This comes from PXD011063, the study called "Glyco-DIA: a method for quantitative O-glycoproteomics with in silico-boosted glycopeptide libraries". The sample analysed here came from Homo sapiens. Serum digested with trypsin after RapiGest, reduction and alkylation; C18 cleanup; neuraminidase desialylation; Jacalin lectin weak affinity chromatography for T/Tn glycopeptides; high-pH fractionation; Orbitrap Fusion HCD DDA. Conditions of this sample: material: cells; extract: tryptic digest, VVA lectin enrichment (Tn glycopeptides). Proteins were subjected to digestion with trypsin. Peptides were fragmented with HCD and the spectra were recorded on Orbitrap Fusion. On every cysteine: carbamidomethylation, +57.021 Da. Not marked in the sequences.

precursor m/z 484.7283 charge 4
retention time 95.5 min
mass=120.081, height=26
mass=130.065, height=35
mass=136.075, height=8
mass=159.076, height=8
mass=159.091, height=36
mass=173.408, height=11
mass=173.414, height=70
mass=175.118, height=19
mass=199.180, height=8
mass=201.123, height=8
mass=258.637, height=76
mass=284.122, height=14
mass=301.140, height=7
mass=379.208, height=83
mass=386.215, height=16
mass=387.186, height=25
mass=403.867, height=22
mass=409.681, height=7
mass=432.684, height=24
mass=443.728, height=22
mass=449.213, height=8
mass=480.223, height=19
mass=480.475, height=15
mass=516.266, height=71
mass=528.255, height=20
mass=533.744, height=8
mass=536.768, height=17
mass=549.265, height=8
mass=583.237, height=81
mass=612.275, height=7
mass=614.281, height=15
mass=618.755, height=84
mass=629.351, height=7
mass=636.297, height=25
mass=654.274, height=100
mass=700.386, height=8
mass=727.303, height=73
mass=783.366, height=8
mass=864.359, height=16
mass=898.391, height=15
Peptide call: RYEYDHWDAAIHGFR
Est. probability: 0.99
Could also be: none found
Modifications: none
Precursor mass error: +1.5 ppm
Intensity explained: 76%
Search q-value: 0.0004
Organism: Homo sapiens
Precursor neutral mass: 1934.884 Da
Matched peaks: imm F (120.081); imm Y (136.075); imm W (159.091); y1 (175.118); y4 2+ (258.637); y3 (379.208); y7 2+ (386.215); y10 3+ (403.867); b6 2+ (432.684); y8 2+ (443.728); b3 (449.213); parent-H2O 4+ (480.223); parent-H2O 4+ iso1 (480.475); y4 (516.266); y9-NH3 2+ (528.255); y9 2+ (536.768); b8 2+ (583.237); b4 (612.275); b9 2+ (618.755); y5 (629.351); b10 2+ (654.274); y6 (700.386); b5 (727.303); b6 (864.359)